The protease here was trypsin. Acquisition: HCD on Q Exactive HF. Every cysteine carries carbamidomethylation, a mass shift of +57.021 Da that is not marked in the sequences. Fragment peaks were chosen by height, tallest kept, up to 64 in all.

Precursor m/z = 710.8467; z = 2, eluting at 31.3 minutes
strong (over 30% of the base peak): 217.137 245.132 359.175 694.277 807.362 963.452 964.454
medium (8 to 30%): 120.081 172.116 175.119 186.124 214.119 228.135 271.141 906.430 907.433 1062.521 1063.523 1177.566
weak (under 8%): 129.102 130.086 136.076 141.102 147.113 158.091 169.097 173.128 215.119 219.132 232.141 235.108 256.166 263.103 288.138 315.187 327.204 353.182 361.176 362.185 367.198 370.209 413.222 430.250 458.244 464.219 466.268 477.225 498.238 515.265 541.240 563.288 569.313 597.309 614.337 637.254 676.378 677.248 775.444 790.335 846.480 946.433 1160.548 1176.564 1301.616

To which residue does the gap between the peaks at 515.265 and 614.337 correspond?
The gap equals 99.072 and corresponds to valine (V), which has a residue mass of 99.068.

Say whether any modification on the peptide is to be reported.
No, none.

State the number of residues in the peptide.
Length: 14 residues.

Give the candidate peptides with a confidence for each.
1. MLNVGVIGCGGMGR (confidence 0.99)

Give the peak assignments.
158.091: y1-NH3 | 175.119: y1 | 186.124: NV-CO internal | 214.119: NV internal | 217.137: a2 | 228.135: LN internal | 232.141: y2 | 245.132: b2 | 256.166: VGV internal | 271.141: NVG internal | 327.204: LNV internal | 359.175: b3 | 370.209: NVGV internal | 430.250: a4 | 458.244: b4 | 477.225: y5 | 498.238: b5-NH3 | 515.265: b5 | 597.309: b6-NH3 | 614.337: b6 | 637.254: y6 | 677.248: y7-NH3 | 694.277: y7 | 790.335: y8-NH3 | 807.362: y8 | 906.430: y9 | 946.433: y10-NH3 | 963.452: y10 | 1062.521: y11 | 1176.564: y12

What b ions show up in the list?
b2, b3, b4, b5 and b6.

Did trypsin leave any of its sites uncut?
None were missed.

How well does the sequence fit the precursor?
With a calculated m/z of 710.8465, the error comes to +0.2 ppm.

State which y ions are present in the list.
y1, y2, y5, y6, y7, y8, y9, y10, y11 and y12.